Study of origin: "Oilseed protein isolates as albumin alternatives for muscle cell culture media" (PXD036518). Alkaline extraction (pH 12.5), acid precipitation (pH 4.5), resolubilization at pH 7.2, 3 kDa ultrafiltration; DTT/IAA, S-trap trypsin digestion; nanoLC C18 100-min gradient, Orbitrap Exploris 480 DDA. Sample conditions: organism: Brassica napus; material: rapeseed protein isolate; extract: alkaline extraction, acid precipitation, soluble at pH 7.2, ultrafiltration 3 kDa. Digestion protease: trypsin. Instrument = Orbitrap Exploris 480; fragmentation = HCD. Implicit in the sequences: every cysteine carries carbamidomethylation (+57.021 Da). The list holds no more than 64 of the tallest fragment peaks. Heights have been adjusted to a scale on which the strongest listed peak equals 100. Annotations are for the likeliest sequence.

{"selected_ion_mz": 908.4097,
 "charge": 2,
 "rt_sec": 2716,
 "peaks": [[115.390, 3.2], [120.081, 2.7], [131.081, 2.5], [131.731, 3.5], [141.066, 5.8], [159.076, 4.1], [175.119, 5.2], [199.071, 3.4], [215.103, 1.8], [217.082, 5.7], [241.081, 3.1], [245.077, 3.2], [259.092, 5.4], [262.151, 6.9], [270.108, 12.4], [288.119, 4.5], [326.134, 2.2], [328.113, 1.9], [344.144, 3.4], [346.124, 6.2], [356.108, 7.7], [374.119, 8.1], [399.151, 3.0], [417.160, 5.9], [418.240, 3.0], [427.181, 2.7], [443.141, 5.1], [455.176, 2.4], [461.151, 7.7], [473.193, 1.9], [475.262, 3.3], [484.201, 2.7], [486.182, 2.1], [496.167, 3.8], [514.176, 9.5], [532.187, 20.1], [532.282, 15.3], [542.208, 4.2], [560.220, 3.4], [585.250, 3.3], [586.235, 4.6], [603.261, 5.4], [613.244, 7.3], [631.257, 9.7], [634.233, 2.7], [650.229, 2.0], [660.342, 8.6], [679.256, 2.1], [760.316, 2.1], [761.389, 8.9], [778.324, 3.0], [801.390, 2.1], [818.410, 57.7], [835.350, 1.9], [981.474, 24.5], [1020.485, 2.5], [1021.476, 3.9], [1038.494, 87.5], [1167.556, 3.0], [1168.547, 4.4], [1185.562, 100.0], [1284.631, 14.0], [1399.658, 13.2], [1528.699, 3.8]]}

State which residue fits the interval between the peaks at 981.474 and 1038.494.
Spacing 57.020 -> glycine (G), residue mass 57.021.

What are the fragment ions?
- y1, 175.119
- y2, 262.151
- y4, 418.240
- y5, 475.262
- y6, 532.282
- y7, 660.342
- y8, 761.389
- y9, 818.410
- y10, 981.474
- y11, 1038.494
- y12, 1185.562
- y13, 1284.631
- y14, 1399.658
- y15, 1528.699
- b2, 159.076
- b3, 288.119
- b4, 417.160
- b5, 532.187
- b6, 631.257
- b7, 778.324
- b8, 835.350
- y9-NH3, 801.390
- y11-H2O, 1020.485
- y11-NH3, 1021.476
- y12-H2O, 1167.556
- y12-NH3, 1168.547
- b2-H2O, 141.066
- b3-H2O, 270.108
- b4-H2O, 399.151
- b5-H2O, 514.176
- b6-H2O, 613.244
- b7-H2O, 760.316
- a2, 131.081
- a6, 603.261
- int(SE-H2O), 199.071
- int(DV), 215.103
- int(SE), 217.082
- int(EE-H2O), 241.081
- int(ED), 245.077
- int(EE), 259.092
- int(EDV-H2O), 326.134
- int(SEE-H2O), 328.113
- int(EDV), 344.144
- int(SEE), 346.124
- int(EED-H2O), 356.108
- int(EED), 374.119
- int(SEED), 461.151
- imm F, 120.081

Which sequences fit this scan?
ASEEDVFGYGTQGGGVSR
P(correct): 0.99
Next best: none close

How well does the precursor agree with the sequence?
Since the calculated m/z is 908.4108, the error works out to -1.3 ppm.

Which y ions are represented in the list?
y1, y2, y4, y5, y6, y7, y8, y9, y10, y11, y12, y13, y14 and y15.

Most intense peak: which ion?
The signal at m/z 1185.562 is annotated y12: the last 12 residues (FGYGTQGGGVSR), charge 1+.